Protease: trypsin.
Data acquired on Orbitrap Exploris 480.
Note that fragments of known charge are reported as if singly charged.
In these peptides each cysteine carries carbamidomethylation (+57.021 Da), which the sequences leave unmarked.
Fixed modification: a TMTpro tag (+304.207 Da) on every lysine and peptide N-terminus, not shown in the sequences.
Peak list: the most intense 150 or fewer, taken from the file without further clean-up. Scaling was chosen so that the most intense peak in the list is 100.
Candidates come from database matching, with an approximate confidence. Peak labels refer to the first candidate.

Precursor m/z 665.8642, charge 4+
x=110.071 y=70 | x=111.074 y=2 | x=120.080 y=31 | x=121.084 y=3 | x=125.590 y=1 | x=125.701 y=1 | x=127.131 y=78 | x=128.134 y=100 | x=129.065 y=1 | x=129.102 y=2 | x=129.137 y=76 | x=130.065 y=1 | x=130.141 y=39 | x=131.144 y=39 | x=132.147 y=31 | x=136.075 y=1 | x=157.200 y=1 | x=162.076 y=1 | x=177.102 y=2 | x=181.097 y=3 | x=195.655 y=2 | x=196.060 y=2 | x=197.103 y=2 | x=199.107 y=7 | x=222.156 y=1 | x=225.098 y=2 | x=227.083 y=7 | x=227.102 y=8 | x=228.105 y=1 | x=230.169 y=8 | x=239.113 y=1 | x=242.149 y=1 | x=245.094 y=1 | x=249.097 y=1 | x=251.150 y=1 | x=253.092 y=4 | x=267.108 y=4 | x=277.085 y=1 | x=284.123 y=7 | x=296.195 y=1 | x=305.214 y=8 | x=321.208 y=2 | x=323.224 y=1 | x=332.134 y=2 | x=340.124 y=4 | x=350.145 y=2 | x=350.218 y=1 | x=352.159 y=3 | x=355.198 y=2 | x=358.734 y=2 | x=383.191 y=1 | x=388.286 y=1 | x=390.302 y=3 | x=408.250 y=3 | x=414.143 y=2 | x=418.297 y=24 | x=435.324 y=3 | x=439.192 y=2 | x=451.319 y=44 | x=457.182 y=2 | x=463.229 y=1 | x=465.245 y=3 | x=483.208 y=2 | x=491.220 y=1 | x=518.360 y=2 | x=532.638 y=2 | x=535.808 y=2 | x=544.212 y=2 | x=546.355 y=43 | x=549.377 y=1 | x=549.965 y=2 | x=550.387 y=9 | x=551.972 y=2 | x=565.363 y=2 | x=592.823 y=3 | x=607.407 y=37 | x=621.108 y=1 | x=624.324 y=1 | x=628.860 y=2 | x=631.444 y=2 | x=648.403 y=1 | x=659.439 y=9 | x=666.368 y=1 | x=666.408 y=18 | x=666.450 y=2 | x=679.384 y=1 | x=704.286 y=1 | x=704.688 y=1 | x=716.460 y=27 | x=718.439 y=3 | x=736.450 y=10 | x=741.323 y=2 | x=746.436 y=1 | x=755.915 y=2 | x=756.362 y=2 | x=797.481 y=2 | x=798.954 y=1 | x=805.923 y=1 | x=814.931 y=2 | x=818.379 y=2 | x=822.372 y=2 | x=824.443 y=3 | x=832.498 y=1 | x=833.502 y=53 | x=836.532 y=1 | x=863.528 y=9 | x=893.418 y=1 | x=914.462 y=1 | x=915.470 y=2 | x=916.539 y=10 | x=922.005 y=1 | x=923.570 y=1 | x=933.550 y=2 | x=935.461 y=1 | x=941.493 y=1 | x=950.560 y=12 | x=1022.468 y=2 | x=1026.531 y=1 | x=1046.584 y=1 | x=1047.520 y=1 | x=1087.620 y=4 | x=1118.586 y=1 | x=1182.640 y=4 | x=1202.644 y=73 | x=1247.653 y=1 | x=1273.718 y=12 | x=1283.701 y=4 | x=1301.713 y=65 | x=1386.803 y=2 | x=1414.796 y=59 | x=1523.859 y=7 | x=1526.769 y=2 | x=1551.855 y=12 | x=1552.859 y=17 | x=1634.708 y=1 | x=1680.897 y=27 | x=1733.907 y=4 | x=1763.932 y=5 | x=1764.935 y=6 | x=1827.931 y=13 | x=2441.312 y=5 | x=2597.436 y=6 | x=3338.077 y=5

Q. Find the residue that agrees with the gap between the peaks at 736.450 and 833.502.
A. The distance between the peaks is 97.052, which fits the residue mass of proline (P), 97.053.

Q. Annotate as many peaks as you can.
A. 110.071 is immonium H, 111.074 is immonium H M+1, 120.080 is immonium F, 121.084 is immonium F M+1, 127.131 is tag reporter, 128.134 is tag reporter, 129.137 is tag reporter, 130.141 is tag reporter, 131.144 is tag reporter, 132.147 is tag reporter, 197.103 is int(SH-CO), 199.107 is int(PE-CO), 225.098 is int(SH), 227.102 is int(PE), 228.105 is int(PE) M+1, 239.113 is int(HE-CO), 242.149 is int(QL), 245.094 is int(M[+15.9949]P), 249.097 is int(HE-H2O), 251.150 is int(IH), 253.092 is int(HD), 267.108 is int(HE), 277.085 is int(EM[+15.9949]), 284.123 is int(PEG), 305.214 is intact tag, 340.124 is int(SHD), 350.218 is int(VIH), 352.159 is int(HDV), 383.191 is int(PEGV), 390.302 is a1, 408.250 is y5-H2O²⁺, 414.143 is int(HEM[+15.9949]), 418.297 is b1, 439.192 is int(SHDV), 451.319 is y1, 465.245 is int(HDVI), 518.360 is a2, 546.355 is b2, 550.387 is y2, 592.823 is b8-H2O²⁺, 607.407 is y3, 631.444 is a3, 659.439 is b3, 716.460 is b4, 718.439 is y4-H2O, 736.450 is y4, 833.502 is y5, 863.528 is b5, 914.462 is b13²⁺, 916.539 is y6-CH4SO, 950.560 is b6, 1047.520 is b16-NH3²⁺, 1087.620 is b7, 1182.640 is y8-CH4SO, 1202.644 is b8, 1273.718 is a9, 1283.701 is b9-H2O, 1301.713 is b9, 1386.803 is a10, 1414.796 is b10, 1523.859 is a11, 1551.855 is b11, 1552.859 is b11 M+1, 1680.897 is b12, 1733.907 is y13-CH4SO, 1763.932 is b13-CH4SO, 1764.935 is b13-CH4SO M+1, 1827.931 is b13

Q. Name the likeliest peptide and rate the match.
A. LQLGFSHDVIHEM[+15.9949]PEGVK
P(correct): 0.99

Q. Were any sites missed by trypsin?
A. The peptide contains none.

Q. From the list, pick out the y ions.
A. y1, y2, y3, y4 and y5.

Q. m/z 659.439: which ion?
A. It is b3 at m/z 659.439: the first 3 residues (LQL), charge 1+.